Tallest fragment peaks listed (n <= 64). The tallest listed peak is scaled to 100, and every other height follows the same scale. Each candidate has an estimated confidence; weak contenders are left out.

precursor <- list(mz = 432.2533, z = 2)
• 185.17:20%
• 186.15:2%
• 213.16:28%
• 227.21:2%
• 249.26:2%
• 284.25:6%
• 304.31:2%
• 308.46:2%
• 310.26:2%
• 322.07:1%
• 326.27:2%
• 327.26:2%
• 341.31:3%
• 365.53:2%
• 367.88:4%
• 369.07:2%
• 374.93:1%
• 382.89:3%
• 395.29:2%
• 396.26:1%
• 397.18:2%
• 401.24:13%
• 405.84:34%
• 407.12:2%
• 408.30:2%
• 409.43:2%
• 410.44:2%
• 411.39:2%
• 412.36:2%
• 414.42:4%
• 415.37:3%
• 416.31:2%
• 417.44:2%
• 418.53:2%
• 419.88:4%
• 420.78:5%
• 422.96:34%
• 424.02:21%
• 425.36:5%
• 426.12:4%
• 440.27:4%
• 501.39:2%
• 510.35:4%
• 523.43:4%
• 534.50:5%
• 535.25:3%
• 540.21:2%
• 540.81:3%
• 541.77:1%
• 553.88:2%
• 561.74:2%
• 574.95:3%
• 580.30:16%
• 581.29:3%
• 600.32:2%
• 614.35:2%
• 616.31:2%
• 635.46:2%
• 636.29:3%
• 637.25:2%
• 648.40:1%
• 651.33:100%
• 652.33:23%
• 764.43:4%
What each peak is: y5 (580.30); y6 (651.33); y7 (764.43); b2 (213.16); b3 (284.25); b4 (341.31); b5 (440.27); a2 (185.17); p-H2O++ (422.96); y5 13C (581.29); y6 13C (652.33)
Shortlist:
- VLAGVYNK (0.99)
Modifications: none
Chemical formula: C40H66N10O11
Mass error: +0.9 ppm
Bond coverage: 5 of 7
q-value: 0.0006
Order not fixed by the main ion series: Y6-K8

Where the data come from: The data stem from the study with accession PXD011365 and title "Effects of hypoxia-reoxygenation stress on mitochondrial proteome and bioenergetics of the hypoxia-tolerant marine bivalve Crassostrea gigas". The sample was prepared from Magallana gigas. Sample conditions: material: gill mitochondria; extract: phosphoprotein-enriched mitochondrial proteins. Enzyme used for proteolysis: trypsin. The fragment scans are low resolution (about ±0.5 m/z).